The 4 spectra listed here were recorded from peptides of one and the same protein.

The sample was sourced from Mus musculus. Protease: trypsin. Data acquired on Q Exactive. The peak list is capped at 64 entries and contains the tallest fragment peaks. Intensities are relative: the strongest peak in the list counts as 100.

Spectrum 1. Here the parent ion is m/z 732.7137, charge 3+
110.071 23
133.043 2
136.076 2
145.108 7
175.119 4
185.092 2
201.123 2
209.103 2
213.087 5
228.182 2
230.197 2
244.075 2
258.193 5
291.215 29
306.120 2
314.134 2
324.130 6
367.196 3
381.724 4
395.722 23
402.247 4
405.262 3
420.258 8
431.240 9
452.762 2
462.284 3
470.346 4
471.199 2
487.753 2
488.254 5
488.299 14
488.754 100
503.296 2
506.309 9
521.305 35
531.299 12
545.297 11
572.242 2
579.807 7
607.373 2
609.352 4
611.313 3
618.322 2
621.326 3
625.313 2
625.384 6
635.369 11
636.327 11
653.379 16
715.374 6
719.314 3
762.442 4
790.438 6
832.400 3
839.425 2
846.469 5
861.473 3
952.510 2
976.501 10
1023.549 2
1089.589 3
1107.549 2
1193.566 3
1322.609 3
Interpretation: [iTRAQ4plex]-LFTFHADIC[Carbamidomethyl]TLPDTEK[iTRAQ4plex] (prob. 99%)
Annotated peaks: 291.215 [y1] | 420.258 [y2] | 521.305 [y3] | 636.327 [y4] | 367.196 [y5^2+] | 846.469 [y6] | 1107.549 [y8] | 258.193 [b1] | 405.262 [b2] | 506.309 [b3] | 653.379 [b4] | 790.438 [b5] | 395.722 [b5^2+] | 861.473 [b6] | 431.240 [b6^2+] | 976.501 [b7] | 488.754 [b7^2+] | 1089.589 [b8] | 545.297 [b8^2+] | 625.313 [b9^2+] | 402.247 [y2-H2O] | 503.296 [y3-H2O] | 618.322 [y4-H2O] | 715.374 [y5-H2O] | 488.299 [b3-H2O] | 635.369 [b4-H2O] | 230.197 [a1] | 625.384 [a4] | 762.442 [a5] | 185.092 [int PD-CO] | 209.103 [int HA] | 213.087 [int PD] | 314.134 [int PDT] | 324.130 [int HAD] | 471.199 [int FHAD] | 488.254 [int IC[Carbamidomethyl]TL] | 110.071 [immonium H] | 133.043 [immonium C(cam)] | 145.108 [intact tag]

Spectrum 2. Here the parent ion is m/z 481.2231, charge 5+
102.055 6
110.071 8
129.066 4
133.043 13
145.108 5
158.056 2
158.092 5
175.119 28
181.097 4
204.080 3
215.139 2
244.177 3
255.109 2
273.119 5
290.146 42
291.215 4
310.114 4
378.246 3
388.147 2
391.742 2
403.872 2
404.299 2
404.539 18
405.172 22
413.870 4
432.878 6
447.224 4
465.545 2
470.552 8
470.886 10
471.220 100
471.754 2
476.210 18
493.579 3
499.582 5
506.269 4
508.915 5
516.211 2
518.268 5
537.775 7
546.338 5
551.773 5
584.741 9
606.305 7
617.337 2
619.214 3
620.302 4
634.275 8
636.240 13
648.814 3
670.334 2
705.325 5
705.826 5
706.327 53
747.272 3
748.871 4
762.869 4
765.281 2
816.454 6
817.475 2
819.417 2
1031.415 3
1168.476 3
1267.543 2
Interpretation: [iTRAQ4plex]-VHK[iTRAQ4plex]EC[Carbamidomethyl]C[Carbamidomethyl]HGDLLEC[Carbamidomethyl]ADDR (prob. 99%)
Annotated peaks: 175.119 [y1] | 290.146 [y2] | 405.172 [y3] | 476.210 [y4] | 636.240 [y5] | 765.281 [y6] | 244.177 [b1] | 391.742 [b4^2+] | 471.754 [b5^2+] | 551.773 [b6^2+] | 620.302 [b7^2+] | 413.870 [b7^3+] | 648.814 [b8^2+] | 432.878 [b8^3+] | 706.327 [b9^2+] | 471.220 [b9^3+] | 762.869 [b10^2+] | 508.915 [b10^3+] | 819.417 [b11^2+] | 158.092 [y1-NH3] | 273.119 [y2-NH3] | 388.147 [y3-NH3] | 619.214 [y5-NH3] | 310.114 [y5-NH3^2+] | 747.272 [y6-H2O] | 102.055 [immonium E] | 110.071 [immonium H] | 133.043 [immonium C(cam)] | 145.108 [intact tag]

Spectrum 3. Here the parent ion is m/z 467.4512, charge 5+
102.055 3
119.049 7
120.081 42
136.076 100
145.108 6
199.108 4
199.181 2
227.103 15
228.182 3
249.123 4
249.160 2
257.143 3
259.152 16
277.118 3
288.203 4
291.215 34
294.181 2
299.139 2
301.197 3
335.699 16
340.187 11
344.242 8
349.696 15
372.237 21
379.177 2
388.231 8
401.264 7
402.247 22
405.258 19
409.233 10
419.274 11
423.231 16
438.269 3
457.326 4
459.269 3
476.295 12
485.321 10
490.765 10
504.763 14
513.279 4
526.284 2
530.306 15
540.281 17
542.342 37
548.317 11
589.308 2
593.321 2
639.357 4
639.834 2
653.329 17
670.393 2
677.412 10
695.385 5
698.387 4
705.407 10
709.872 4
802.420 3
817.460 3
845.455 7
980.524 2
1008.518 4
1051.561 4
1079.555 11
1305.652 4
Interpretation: [iTRAQ4plex]-RHPYFYAPELLYYANK[iTRAQ4plex] (prob. 99%)
Annotated peaks: 291.215 [y1] | 405.258 [y2] | 476.295 [y3] | 639.357 [y4] | 802.420 [y5] | 438.269 [b2] | 698.387 [b4] | 349.696 [b4^2+] | 845.455 [b5] | 423.231 [b5^2+] | 1008.518 [b6] | 504.763 [b6^2+] | 1079.555 [b7] | 540.281 [b7^2+] | 1305.652 [b9] | 653.329 [b9^2+] | 709.872 [b10^2+] | 388.231 [y2-NH3] | 459.269 [y3-NH3] | 670.393 [a4] | 817.460 [a5] | 980.524 [a6] | 1051.561 [a7] | 199.108 [int PE-CO] | 227.103 [int PE] | 340.187 [int PEL] | 102.055 [immonium E] | 120.081 [immonium F] | 136.076 [immonium Y] | 145.108 [intact tag]

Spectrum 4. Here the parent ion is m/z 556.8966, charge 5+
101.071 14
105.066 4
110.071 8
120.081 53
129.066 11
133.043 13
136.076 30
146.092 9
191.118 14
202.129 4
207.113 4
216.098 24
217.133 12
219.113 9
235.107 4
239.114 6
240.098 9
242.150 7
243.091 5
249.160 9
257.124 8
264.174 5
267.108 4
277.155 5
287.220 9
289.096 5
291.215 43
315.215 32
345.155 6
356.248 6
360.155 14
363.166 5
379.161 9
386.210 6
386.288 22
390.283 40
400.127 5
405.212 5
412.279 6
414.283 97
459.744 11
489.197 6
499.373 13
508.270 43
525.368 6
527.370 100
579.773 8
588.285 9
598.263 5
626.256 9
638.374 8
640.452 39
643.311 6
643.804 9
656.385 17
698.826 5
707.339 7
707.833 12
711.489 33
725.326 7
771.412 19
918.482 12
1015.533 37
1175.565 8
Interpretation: [iTRAQ4plex]-GLVLIAFSQYLQQC[Carbamidomethyl]PFDEHVK[iTRAQ4plex] (prob. 99%)
Annotated peaks: 291.215 [y1] | 390.283 [y2] | 264.174 [y3^2+] | 656.385 [y4] | 771.412 [y5] | 386.210 [y5^2+] | 918.482 [y6] | 459.744 [y6^2+] | 1015.533 [y7] | 508.270 [y7^2+] | 1175.565 [y8] | 588.285 [y8^2+] | 202.129 [b1] | 315.215 [b2] | 414.283 [b3] | 527.370 [b4] | 640.452 [b5] | 711.489 [b6] | 638.374 [y4-H2O] | 579.773 [y8-NH3^2+] | 643.311 [y9-H2O^2+] | 643.804 [y9-NH3^2+] | 707.339 [y10-H2O^2+] | 707.833 [y10-NH3^2+] | 287.220 [a2] | 386.288 [a3] | 499.373 [a4] | 191.118 [int AF-CO] | 207.113 [int FS-CO] | 216.098 [int SQ] | 219.113 [int AF] | 235.107 [int FS] | 239.114 [int EH-CO] | 242.150 [int LQ] | 249.160 [int YL-CO] | 257.124 [int QQ] | 267.108 [int EH] | 277.155 [int YL] | 289.096 [int QC[Carbamidomethyl]] | 345.155 [int FSQ-H2O] | 360.155 [int PFD] | 363.166 [int FSQ] | 379.161 [int SQY] | 405.212 [int QYL] | 489.197 [int PFDE] | 626.256 [int PFDEH] | 725.326 [int PFDEHV] | 101.071 [immonium Q] | 110.071 [immonium H] | 120.081 [immonium F] | 133.043 [immonium C(cam)] | 136.076 [immonium Y]

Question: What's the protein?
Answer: Albumin (ALB, P02769, Bos taurus).

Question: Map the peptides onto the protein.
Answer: GLVLIAFSQYLQQCPFDEHVK (45-65), RHPYFYAPELLYYANK (168-183), VHKECCHGDLLECADDR (264-280), LFTFHADICTLPDTEK (529-544).

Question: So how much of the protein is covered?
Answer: The peptides cover 70 of the 607 residues, i.e. 12%.